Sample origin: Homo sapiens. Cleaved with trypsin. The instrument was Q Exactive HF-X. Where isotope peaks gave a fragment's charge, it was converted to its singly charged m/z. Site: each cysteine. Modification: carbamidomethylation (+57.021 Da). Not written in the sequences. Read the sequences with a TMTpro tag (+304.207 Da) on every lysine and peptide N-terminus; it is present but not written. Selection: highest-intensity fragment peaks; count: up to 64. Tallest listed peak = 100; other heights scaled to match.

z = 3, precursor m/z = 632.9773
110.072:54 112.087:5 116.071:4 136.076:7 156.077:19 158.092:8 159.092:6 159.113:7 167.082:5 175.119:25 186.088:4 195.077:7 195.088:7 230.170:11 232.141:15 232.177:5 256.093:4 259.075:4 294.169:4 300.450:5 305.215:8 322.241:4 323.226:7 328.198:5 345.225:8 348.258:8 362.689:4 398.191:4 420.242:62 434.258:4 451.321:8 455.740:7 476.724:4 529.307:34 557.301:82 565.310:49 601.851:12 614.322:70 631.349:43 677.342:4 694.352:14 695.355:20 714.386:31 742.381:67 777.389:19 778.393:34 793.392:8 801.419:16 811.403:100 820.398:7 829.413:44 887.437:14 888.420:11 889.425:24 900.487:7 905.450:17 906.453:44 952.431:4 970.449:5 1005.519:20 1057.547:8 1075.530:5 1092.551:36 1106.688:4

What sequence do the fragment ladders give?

Given a precursor m/z of 632.9773 and a charge of 3+, the neutral mass equals 1895.910 Da.

y ladder from the C-terminus, baseline water + proton = 19.018:
y1 175.119: +156.101 = R
y2 232.141: +57.022 = G
y3 345.225: +113.084 = L/I
y5 565.310: +220.085 = possibly G + Y (order not shown)
y6 694.352: +129.042 = E
Remainder from the last y ion to MH+: 1202.57 = residues not identified by this step

b ladder from the N-terminus, baseline proton = 1.007:
b1 420.242: +419.235 = D with the terminal +304.21
b2 557.301: +137.059 = H
b3 614.322: +57.021 = G
b4 742.381: +128.059 = Q
b5 829.413: +87.032 = S

From b 829.413, y 694.352 and the neutral mass: 374.16 = residues not identified by this step

From these steps alone: DHGQS[374.16]E[220.085]LGR. Leu and Ile weigh the same, so both are written L.

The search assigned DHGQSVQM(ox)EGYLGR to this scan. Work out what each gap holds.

374.16 Da is VQM(ox), whose residues add up to 374.162.
220.085 Da is GY, whose residues add up to 220.085.
The peptide's calculated mass is 1895.912 Da.

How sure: confident, 99%
Fragment ions: 110.072 imm(H); 112.087 imm(R-NH3); 136.076 imm(Y); 158.092 y1-NH3; 175.119 y1; 186.088 internal GQ; 195.088 internal HG; 232.141 y2; 305.215 tag ion; 328.198 y3-NH3; 345.225 y3; 362.689 b4-H2O^2; 420.242 b1; 455.740 b6-H2O^2; 529.307 a2; 557.301 b2; 565.310 y5; 614.322 b3; 694.352 y6; 714.386 a4; 742.381 b4; 777.389 y7-CH4SO; 801.419 a5; 811.403 b5-H2O; 829.413 b5; 905.450 y8-CH4SO